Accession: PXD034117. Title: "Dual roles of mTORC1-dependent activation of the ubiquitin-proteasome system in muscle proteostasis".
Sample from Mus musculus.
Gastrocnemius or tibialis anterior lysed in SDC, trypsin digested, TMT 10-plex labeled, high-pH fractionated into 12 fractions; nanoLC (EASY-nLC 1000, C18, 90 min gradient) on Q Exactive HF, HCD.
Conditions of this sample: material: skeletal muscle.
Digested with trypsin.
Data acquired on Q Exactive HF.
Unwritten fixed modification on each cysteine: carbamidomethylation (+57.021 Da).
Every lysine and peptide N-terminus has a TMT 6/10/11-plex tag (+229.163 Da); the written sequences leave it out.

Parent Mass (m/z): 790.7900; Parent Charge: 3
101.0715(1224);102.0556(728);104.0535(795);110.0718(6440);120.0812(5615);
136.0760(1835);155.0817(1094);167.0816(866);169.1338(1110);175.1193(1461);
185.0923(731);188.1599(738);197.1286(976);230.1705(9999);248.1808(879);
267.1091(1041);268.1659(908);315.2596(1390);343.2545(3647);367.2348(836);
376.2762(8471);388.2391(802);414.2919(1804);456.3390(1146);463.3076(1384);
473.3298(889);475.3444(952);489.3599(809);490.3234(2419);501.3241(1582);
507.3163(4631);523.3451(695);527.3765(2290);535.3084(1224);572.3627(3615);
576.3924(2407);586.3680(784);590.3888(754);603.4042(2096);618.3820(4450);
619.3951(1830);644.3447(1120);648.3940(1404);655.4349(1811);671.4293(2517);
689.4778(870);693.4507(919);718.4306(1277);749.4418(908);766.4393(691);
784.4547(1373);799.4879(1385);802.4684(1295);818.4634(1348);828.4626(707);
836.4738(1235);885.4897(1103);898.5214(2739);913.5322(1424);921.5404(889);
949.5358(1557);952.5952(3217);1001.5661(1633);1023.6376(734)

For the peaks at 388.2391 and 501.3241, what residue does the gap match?
It works out to 113.0850, which fits leucine or isoleucine (L/I) (residue mass 113.0841).

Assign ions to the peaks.
230.1705 cleaved tag | 376.2762 y1 | 572.3627 b4 | 671.4293 b5 | 603.4042 y4 | 1001.5661 y7 | 501.3241 b3 | 913.5322 b8 | 799.4879 b6 | 718.4306 y5 | 101.0715 imm. Q | 473.3298 a3 | 489.3599 y2 | 388.2391 b2 | 102.0556 imm. E

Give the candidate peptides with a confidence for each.
SAIAVQGGLTELPWDGGLK, near certain, 99%